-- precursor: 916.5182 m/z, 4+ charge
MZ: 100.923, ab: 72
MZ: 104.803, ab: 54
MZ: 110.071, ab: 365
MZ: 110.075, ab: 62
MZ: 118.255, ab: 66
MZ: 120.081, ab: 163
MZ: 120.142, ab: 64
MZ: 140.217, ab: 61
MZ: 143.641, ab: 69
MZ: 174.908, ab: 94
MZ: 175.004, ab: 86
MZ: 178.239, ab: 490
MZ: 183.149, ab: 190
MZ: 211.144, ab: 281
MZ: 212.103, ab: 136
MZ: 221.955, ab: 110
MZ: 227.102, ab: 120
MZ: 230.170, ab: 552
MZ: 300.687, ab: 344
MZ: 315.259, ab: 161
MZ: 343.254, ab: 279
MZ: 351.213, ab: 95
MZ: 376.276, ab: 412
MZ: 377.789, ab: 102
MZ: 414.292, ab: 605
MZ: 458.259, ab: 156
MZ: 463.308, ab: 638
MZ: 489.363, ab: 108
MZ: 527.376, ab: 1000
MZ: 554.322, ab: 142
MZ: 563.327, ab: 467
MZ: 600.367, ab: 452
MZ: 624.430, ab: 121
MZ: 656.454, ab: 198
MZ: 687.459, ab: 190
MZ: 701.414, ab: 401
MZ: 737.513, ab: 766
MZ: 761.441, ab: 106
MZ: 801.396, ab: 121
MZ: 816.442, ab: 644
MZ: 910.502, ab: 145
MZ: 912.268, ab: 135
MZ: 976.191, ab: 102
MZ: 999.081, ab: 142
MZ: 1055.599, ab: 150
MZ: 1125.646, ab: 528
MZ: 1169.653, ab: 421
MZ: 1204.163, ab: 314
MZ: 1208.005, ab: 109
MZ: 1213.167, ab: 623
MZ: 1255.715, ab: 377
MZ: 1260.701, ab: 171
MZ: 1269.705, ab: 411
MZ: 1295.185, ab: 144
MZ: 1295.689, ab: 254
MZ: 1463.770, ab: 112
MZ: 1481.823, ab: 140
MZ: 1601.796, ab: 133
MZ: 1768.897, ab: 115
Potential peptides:
* (tmt)-IALPLPNFSSLNLRETNLDSLPLVDTHSK(tmt) (very high, 99%)
Modified residues: a TMT 6/10/11-plex tag on the N-terminus and a TMT 6/10/11-plex tag on K29
Monoisotopic mass: 3662.0449 Da
Backbone bonds with an ion: 15 of 28
Species: Felis catus
Peaks accounted for: imm. H = 110.071, imm. F = 120.081, int(LP-28) = 183.149, int(LP) = 211.144, int(PN) = 212.103, whole tag = 230.170, y3^2 = 300.687, a1 = 315.259, b1 = 343.254, y4^2 = 351.213, y1 = 376.276, b2 = 414.292, y6^2 = 458.259, y2 = 463.308, b3 = 527.376, y8-18^2 = 554.322, y8^2 = 563.327, y3 = 600.367, b4 = 624.430, y4 = 701.414, b5 = 737.513, y5 = 816.442, prec-17^4 = 912.268, y24^3 = 976.191, b17^2 = 1055.599, y8 = 1125.646, b19^2 = 1169.653, b20-18^2 = 1204.163, b20^2 = 1213.167, b21-18^2 = 1260.701, b21^2 = 1269.705, y24^2 = 1463.770, b25^2 = 1481.823

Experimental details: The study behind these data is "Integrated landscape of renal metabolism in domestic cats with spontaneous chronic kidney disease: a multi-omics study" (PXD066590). Derived from Felis catus. Sample conditions: material: kidney medulla. Peptides were generated by digestion with trypsin. Instrument of acquisition: Orbitrap Fusion Lumos.